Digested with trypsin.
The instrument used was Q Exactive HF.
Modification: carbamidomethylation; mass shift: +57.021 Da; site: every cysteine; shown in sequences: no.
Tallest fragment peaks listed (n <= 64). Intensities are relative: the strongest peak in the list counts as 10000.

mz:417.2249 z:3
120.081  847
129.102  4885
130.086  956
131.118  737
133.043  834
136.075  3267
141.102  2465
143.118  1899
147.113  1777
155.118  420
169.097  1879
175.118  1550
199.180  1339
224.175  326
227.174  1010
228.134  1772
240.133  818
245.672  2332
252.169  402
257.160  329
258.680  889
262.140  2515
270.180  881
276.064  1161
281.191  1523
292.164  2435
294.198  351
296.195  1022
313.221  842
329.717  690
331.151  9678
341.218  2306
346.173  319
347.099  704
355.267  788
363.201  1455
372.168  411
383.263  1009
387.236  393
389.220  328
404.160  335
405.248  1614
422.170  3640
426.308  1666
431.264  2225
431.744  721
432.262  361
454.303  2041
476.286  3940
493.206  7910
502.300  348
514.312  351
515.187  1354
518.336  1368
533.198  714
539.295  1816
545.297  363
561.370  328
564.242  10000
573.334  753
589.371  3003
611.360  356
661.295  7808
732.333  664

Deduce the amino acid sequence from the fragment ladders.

Precursor m/z 417.2249 at 3+ works out to 1248.653 Da neutral mass.

The y series goes from the C-terminus, and its starting value is water plus a proton (19.018):
y1 147.113: +128.095 = K
y2 262.140: +115.027 = D
y3 422.170: +160.030 = C(+57.02)
y4 493.206: +71.036 = A
y5 564.242: +71.036 = A
y6 661.295: +97.053 = P
y7 732.333: +71.038 = A
Difference between MH+ and the last y ion: 517.33 = a stretch that the mass alone does not identify

Stepping through the b ions from the N-terminus, beginning from a proton (1.007):
b2 292.164: +291.157 = maybe K + Y; order not shown
b3 405.248: +113.084 = L/I
b4 518.336: +113.088 = L/I
b5 589.371: +71.035 = A

The steps fix <gap 291.157>LLAPAACDK, where a mass stands for residues that they leave open. L = Leu or Ile.

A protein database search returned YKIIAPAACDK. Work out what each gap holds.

Gap 291.157 -> YK (291.158)
Peptide mass: 1248.654 Da (calculated).

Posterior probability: 0.99
Interpreted peaks: 129.102 (y1-H2O), 130.086 (y1-NH3), 133.043 (C(cam) immonium), 136.075 (Y immonium), 141.102 (int(AP-CO)), 147.113 (y1), 169.097 (int(AP)), 199.180 (int(II-CO)), 227.174 (int(II)), 240.133 (int(APA)), 262.140 (y2), 276.064 (int(CD)), 292.164 (b2), 331.151 (y6++), 347.099 (int(ACD)), 355.267 (int(KII)), 387.236 (b3-H2O), 404.160 (y3-H2O), 405.248 (b3), 422.170 (y3), 426.308 (int(KIIA)), 493.206 (y4), 515.187 (int(PAACD)), 518.336 (b4), 564.242 (y5), 589.371 (b5), 661.295 (y6), 732.333 (y7)